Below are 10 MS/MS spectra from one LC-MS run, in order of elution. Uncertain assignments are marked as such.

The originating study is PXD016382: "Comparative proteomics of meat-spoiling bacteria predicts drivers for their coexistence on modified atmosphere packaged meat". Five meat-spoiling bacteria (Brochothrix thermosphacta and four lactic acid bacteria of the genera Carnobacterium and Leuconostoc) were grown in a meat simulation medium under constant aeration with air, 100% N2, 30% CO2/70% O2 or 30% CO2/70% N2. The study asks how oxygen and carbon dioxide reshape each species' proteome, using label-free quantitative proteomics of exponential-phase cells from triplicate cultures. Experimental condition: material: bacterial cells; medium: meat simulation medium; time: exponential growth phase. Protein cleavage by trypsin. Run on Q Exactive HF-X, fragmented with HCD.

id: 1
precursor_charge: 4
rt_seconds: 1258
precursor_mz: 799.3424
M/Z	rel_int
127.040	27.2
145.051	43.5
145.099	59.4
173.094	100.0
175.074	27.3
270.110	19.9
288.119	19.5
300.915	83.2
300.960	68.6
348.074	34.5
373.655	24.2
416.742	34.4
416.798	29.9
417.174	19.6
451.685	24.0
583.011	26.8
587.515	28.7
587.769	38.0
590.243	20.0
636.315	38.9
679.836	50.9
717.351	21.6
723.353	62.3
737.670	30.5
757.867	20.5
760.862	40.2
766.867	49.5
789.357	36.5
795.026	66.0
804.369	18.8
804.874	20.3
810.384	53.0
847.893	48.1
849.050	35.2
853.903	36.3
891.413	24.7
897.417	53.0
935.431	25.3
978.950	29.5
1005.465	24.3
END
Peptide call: no peptide assigned

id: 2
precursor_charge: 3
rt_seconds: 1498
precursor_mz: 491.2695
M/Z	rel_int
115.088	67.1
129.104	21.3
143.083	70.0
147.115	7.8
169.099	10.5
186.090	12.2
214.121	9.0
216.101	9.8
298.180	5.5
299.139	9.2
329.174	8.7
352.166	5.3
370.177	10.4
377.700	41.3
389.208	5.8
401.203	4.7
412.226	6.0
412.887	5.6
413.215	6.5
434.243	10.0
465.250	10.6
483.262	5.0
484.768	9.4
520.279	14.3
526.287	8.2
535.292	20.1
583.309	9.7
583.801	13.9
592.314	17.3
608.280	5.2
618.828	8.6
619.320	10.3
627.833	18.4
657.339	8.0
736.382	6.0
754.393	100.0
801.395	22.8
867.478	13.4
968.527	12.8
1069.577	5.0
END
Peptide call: QWRPWLTDLEK - unlikely, 35%
Ion assignments:
129.104 y(1)-H2O
147.115 y(1)
377.700 b(5)^2+
434.243 b(6)^2+
484.768 b(7)^2+
736.382 b(5)-H2O
754.393 b(5)
867.478 b(6)
968.527 b(7)

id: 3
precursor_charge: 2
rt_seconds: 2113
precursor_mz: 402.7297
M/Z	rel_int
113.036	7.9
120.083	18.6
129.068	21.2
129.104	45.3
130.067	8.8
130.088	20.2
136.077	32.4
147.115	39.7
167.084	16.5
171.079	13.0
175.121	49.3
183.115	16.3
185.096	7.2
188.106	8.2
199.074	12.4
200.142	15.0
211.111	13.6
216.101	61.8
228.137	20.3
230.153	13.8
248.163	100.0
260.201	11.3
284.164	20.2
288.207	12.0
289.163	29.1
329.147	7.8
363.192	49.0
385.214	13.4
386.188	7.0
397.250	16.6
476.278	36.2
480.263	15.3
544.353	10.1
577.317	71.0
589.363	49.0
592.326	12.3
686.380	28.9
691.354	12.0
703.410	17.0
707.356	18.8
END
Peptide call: TNILSEK - probable, 90%
Ion assignments:
129.104 y(1)-H2O
130.088 y(1)-NH3
147.115 y(1)
188.106 a(2)
199.074 b(2)-NH3
216.101 b(2)
363.192 y(3)
476.278 y(4)
589.363 y(5)
686.380 y(6)-NH3
703.410 y(6)

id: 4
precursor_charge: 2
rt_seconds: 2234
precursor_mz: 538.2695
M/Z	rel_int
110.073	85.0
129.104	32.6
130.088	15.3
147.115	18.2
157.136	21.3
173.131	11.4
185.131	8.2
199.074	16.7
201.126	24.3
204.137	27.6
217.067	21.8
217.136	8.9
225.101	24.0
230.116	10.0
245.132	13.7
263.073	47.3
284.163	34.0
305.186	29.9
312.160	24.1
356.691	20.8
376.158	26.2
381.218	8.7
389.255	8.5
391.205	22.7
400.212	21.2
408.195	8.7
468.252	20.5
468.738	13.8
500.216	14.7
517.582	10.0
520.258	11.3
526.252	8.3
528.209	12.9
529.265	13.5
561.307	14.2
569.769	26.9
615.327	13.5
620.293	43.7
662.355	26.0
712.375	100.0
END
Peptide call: not identified

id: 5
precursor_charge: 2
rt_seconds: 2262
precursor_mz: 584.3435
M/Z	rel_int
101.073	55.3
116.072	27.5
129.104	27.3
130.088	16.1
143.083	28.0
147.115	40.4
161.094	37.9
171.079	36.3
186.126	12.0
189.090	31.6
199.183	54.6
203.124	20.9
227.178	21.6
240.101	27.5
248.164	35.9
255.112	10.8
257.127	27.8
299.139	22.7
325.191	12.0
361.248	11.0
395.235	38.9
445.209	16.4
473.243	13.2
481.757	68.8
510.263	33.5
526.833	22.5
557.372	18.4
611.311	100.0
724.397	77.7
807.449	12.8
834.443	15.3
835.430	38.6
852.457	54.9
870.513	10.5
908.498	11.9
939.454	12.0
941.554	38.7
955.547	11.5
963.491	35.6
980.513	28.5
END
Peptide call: DRPIPVETLK - possible, 60%
Ion assignments:
129.104 y(1)-H2O
130.088 y(1)-NH3
147.115 y(1)
255.112 b(2)-NH3
361.248 y(3)
526.833 y(9)^2+
807.449 b(7)
908.498 b(8)
Probably co-isolated: STQQITDFTK/2 at m/z 584.81, with b(2) 189.090, y(2) 248.164, y(3) 395.235, b(4) 445.209, y(4) 510.263, y(5) 611.311, y(6) 724.397, y(7) 852.457, y(8) 980.513

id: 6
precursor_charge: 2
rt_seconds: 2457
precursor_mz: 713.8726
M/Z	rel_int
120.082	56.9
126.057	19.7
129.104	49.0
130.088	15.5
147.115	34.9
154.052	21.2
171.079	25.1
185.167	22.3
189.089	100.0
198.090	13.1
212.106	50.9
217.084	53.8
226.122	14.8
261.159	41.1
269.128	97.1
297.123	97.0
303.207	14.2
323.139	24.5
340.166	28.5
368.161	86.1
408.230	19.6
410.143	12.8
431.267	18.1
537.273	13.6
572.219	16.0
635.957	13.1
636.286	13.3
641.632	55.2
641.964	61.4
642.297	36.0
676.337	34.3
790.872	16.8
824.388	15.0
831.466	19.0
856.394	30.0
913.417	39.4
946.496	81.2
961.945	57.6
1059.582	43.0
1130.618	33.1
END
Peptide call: none found

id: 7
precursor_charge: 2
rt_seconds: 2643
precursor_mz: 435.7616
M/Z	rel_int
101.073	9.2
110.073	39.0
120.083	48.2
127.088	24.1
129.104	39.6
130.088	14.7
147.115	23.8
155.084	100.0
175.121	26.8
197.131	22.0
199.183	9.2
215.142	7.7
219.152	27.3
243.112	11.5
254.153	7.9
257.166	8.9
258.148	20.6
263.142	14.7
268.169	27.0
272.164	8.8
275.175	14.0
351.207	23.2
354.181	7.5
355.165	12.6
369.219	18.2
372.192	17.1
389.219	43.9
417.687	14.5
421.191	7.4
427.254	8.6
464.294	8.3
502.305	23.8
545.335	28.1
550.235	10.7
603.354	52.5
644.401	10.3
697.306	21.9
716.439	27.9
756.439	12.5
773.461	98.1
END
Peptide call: AVPTQQVK - unlikely, 20%; else AVPTQVQK - unlikely, 5%
The order of two neighbouring residues is in doubt.
Ion assignments, taking the likeliest candidate:
101.073 immonium Q
129.104 y(1)-H2O
130.088 y(1)-NH3
147.115 y(1)
268.169 b(3)
351.207 b(4)-H2O
369.219 b(4)
502.305 y(4)
603.354 y(5)

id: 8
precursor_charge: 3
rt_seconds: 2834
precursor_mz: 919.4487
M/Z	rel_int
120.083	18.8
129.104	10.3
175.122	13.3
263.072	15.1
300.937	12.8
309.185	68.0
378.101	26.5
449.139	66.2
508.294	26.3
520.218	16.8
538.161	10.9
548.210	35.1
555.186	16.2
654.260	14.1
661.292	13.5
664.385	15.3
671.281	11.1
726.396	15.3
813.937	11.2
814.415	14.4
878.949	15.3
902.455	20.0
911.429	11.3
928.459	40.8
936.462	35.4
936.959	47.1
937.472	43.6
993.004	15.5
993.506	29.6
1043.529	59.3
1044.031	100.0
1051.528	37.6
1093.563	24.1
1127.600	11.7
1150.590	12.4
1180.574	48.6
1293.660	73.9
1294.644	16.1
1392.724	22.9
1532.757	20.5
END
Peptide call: no reliable match

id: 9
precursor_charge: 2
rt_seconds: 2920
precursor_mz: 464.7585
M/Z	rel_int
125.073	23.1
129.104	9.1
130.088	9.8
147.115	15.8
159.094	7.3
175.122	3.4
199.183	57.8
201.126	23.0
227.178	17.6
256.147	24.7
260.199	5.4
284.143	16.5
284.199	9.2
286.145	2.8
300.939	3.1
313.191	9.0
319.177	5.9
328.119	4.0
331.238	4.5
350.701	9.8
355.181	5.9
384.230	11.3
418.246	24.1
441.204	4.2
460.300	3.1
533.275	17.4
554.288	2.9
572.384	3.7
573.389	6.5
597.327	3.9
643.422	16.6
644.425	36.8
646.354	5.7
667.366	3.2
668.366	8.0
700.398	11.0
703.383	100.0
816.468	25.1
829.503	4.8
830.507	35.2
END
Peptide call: DIPDDILK - likely, 80%
Ion assignments:
129.104 y(1)-H2O
130.088 y(1)-NH3
147.115 y(1)
201.126 a(2)
260.199 y(2)
350.701 y(6)^2+
441.204 b(4)
700.398 y(6)
Probably co-isolated: ILGLDVGSR/2 at m/z 465.28, with y(1) 175.122, b(2) 227.178, b(3) 284.199, y(3) 319.177, y(4) 418.246, y(5) 533.275, y(7) 703.383, y(8) 816.468

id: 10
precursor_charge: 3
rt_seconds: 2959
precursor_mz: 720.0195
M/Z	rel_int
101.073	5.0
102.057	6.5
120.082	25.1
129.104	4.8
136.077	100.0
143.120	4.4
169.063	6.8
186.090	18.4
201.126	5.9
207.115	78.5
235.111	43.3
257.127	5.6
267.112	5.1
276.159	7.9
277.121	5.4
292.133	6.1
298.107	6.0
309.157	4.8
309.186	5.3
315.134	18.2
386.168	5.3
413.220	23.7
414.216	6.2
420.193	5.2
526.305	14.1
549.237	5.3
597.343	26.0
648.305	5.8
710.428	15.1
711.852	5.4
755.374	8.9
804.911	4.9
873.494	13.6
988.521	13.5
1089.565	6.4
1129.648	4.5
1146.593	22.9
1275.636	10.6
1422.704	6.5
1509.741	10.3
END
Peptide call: unknown